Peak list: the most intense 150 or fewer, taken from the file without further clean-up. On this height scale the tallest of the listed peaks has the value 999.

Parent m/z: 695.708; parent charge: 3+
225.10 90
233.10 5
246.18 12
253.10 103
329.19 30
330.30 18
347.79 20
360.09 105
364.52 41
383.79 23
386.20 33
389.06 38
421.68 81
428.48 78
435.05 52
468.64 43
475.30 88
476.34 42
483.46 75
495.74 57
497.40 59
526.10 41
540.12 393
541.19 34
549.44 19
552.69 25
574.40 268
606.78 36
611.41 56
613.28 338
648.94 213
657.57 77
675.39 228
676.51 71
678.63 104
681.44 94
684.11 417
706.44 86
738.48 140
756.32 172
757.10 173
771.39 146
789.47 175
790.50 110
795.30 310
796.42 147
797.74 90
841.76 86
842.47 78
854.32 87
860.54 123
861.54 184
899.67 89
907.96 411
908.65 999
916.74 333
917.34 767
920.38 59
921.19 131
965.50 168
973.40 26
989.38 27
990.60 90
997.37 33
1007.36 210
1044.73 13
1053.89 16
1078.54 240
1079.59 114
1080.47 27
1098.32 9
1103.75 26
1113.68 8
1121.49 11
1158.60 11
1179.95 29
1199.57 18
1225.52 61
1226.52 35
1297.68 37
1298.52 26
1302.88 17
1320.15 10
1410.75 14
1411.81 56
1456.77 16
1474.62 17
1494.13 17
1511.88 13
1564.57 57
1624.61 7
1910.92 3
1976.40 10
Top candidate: [+26.0157]-IIEDLRAQIFANTVDNAR (strong)
Cleavages seen: 13 of 17; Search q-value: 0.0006; Source protein: Keratin, type I cytoskeletal 18 (KRT18, P05783); Protein's organism: Homo sapiens; Neutral mass: 2084.102 Da
Identified fragments:
246.18 y2
360.09 y3
475.30 y4
574.40 y5
675.39 y6
789.47 y7
860.54 y8
1007.36 y9
795.30 y14^2+
917.34 y16^2+
973.40 y17^2+
253.10 b2
497.40 b4
383.79 b6^2+
965.50 b8
483.46 b8^2+
1078.54 b9
540.12 b9^2+
613.28 b10^2+
648.94 b11^2+
1410.75 b12
1511.88 b13
756.32 b13^2+
920.38 b16^2+
771.39 y7-H2O
842.47 y8-H2O
990.60 y9-NH3
907.96 y16-H2O^2+
225.10 a2
738.48 y13^2+ or a6
676.51 y6 isotope
790.50 y7 isotope
1079.59 b9 isotope

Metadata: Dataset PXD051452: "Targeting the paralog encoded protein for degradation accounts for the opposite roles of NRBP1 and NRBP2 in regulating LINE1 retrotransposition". This sample is of Homo sapiens origin. Sample conditions: strain: MCF-7; material: cells; extract: immunoprecipitate, in-gel trypsin digest. Digestion of the proteins employed trypsin. Fragment tolerance: 0.5 m/z.